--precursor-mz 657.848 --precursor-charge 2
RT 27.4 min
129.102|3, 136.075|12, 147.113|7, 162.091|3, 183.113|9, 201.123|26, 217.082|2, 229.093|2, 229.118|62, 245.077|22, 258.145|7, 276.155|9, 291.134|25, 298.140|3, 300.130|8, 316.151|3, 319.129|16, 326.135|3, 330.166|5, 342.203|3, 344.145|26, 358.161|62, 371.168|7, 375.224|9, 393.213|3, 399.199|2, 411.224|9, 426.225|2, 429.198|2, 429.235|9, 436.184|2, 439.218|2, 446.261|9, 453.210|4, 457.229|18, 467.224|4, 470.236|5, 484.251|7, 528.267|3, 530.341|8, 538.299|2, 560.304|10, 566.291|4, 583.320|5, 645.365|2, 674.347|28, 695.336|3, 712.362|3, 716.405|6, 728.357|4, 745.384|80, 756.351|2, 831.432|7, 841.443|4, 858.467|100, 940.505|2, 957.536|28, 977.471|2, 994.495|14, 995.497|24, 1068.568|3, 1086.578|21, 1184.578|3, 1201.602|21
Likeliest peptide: IDEVLANNAVEK (confidence 0.99)
Modified residues: none
Chemical formula: C56H95N15O21
Theoretical neutral mass: 1313.6827 Da
Explained intensity: 76%
Bond coverage: 11 of 11
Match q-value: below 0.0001
Protein: Pectin or pectate lyase-like protein Polysaccharide lyase family 1 (Fjoh_2456, A5FH37)
Position in protein: 296-307
Protein's organism: Flavobacterium johnsoniae
Explained peaks:
y8+ 858.47
y7+ 745.38
b3+ 358.16
b2+ 229.12
y6+ 674.35
y9+ 957.54
internal DEV 344.15
a2+ 201.12
internal DE 245.08
y10+ 1086.58
y11+ 1201.60
b4+ 457.23
y5+ 560.30
y3+ 375.22
y2+ 276.16
y4-NH3+ 429.24
y4+ 446.26
internal ANN 300.13
y2-H2O+ 258.15
y1+ 147.11
internal ANNA 371.17
a3+ 330.17
y7-NH3+ 728.36
y8-NH3+ 841.44
internal EVL 342.20
y1-H2O+ 129.10
y10-H2O+ 1068.57
internal DEV-H2O 326.14
y11-NH3+ 1184.58
internal NNAV 399.20
y9-NH3+ 940.51
internal DE-CO 217.08
b4-H2O+ 439.22
internal NN 229.09

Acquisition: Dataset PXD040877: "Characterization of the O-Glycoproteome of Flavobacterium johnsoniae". Sampled organism(s): Flavobacterium johnsoniae UW101. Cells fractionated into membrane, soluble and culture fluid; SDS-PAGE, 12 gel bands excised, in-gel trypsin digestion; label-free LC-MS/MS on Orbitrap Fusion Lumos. Sample details: strain: UW101; extract: SDS-PAGE gel bands, trypsin digest. The sample was digested using trypsin. Spectrometer: Orbitrap Fusion Lumos.